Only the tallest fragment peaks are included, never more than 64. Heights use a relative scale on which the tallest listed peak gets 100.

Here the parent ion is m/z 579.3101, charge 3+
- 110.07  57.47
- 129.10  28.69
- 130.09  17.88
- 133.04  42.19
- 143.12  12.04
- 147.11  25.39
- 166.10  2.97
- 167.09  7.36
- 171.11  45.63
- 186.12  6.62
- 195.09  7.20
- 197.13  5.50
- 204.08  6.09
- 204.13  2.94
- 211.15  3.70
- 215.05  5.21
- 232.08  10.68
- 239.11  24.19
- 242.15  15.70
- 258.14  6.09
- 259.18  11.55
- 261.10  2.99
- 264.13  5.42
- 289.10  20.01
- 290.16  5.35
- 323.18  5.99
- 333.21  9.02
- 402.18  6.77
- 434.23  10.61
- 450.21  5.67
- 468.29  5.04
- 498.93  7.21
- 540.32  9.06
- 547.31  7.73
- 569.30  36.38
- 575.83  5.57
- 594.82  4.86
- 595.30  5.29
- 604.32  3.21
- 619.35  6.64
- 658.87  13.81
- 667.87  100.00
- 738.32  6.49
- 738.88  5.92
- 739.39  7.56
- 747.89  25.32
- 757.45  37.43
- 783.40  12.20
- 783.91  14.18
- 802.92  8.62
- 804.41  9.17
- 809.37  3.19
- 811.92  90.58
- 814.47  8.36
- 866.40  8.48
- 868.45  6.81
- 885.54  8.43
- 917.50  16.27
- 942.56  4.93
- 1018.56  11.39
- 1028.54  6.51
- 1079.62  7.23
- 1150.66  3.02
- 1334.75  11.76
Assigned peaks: immonium H = 110.07; y1-H2O = 129.10; y1-NH3 = 130.09; immonium C(cam) = 133.04; a2 = 143.12; y1 = 147.11; b2 = 171.11; internal AC(cam)-CO = 204.08; internal PL = 211.15; internal AC(cam) = 232.08; b3 = 242.15; y2-H2O = 258.14; internal GAC(cam) = 289.10; internal H(cam)K = 323.18; b4 = 402.18; y4 = 434.23; internal PSAH(cam) = 450.21; y13+++ = 498.93; y9++ = 540.32; y5 = 547.31; y10++ = 575.83; y11++ = 619.35; y12-H2O++ = 658.87; y12++ = 667.87; y13-H2O++ = 738.88; y13++ = 747.89; y7 = 757.45; y14++ = 783.40; y14++ M+1 = 783.91; y15-H2O++ = 802.92; y15++ = 811.92; y8 = 885.54; y9 = 1079.62; y10 = 1150.66; y12 = 1334.75
Putative IDs: {"IGAC(cam)PSAH(cam)KPLLGTEK": "low, 60%", "IGAC(cam)PSAHK(cam)PLLGTEK": "very low, 15%", "anything else": "very low, 25%"}
Positional isomers that this scan does not fully resolve.

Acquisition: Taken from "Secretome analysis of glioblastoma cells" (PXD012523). The sample is from Homo sapiens. Recorded for this sample: strain: LN308 glioblastoma cell line; material: conditioned medium (secretome); medium: serum-free DMEM; extract: ethanol-precipitated proteins, tryptic digest. The digesting enzyme was trypsin. For these measurements the instrument was Q Exactive and fragmentation was done by HCD.